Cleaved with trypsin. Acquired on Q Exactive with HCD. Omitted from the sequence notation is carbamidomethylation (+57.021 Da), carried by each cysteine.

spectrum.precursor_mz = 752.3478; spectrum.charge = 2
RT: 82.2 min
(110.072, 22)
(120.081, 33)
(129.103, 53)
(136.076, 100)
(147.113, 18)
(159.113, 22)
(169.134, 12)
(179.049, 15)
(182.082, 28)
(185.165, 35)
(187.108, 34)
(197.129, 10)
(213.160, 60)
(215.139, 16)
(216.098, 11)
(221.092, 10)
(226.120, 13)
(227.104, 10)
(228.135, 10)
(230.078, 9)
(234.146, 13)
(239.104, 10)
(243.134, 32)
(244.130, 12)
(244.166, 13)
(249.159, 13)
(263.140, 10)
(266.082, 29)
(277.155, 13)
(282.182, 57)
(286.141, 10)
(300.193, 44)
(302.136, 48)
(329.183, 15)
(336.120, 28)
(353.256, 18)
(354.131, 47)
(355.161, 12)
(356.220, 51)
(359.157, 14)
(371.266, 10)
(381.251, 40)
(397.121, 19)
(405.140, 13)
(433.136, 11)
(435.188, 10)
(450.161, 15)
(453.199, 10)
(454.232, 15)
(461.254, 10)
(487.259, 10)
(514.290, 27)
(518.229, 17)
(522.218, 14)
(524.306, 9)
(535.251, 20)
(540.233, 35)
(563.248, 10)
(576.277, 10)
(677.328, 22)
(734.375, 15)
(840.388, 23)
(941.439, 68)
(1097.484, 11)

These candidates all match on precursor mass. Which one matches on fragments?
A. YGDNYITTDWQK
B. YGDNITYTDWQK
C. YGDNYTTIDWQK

Answer: B

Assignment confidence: 99%
Peak identities:
y1-H2O 129.10
imm. Y 136.08
y1 147.11
b2 221.09
int. NIT 329.18
b3 336.12
b4-NH3 433.14
b4 450.16
y3 461.25
a5 535.25
b5 563.25
y4 576.28
y5 677.33
y6 840.39
y7 941.44